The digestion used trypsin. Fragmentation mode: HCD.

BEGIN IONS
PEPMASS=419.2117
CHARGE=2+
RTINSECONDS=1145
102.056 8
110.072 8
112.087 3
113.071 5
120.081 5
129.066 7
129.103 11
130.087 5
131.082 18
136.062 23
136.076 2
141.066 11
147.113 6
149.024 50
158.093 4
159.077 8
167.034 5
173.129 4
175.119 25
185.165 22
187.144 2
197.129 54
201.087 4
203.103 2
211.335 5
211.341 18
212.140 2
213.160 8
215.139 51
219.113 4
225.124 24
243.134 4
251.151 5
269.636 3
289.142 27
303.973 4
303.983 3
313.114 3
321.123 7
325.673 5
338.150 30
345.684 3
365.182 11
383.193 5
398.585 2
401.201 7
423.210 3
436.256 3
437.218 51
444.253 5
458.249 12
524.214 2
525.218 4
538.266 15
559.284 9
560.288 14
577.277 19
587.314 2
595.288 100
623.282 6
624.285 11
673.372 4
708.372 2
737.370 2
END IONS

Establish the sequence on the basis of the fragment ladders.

In neutral form, the 2+ precursor at m/z 419.2117 has a mass of 836.409 Da.

y-ion ladder, read starting at the C-terminus, from H2O plus a proton (19.018):
y1 175.119: +156.101 = R
y2 338.150: +163.031 = M(+31.99)
y3 437.218: +99.068 = V
y4 538.266: +101.048 = T
y5 595.288: +57.022 = G
y6 708.372: +113.084 = L/I
Intact peptide (MH+) less the final y ion: 129.04 = E

Stepping through the b ions from the N-terminus, beginning from a proton (1.007):
b2 243.134: +242.127 = a gap that could be E + L/I, or K + N
b4 401.201: +158.067 = a gap that could be A + S, or G + T
Step from the last b ion to MH+ less water: 418.20 = a gap that this step does not resolve

Peptide matched to the spectrum: ELGTVM[+31.9898]R, computed mass 836.406 Da. The ladders do not distinguish L from I.

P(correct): 90%
Identified fragments:
| m/z | ion |
|---|---|
| 595.288 | y5+ |
| 215.139 | a2+ |
| 437.218 | y3+ |
| 338.150 | y2+ |
| 289.142 | y5-H2O++ |
| 175.119 | y1+ |
| 225.124 | b2-H2O+ |
| 577.277 | y5-H2O+ |
| 131.082 | internal GT-CO |
| 538.266 | y4+ |
| 141.066 | internal GT-H2O |
| 159.077 | internal GT |
| 102.056 | a1+ |
| 321.123 | y2-NH3+ |
| 401.201 | b4+ |
| 383.193 | b4-H2O+ |
| 158.093 | y1-NH3+ |
| 243.134 | b2+ |
| 269.636 | y4++ |
| 345.684 | y6-H2O++ |
| 112.087 | immonium R-NH3 |
| 708.372 | y6+ |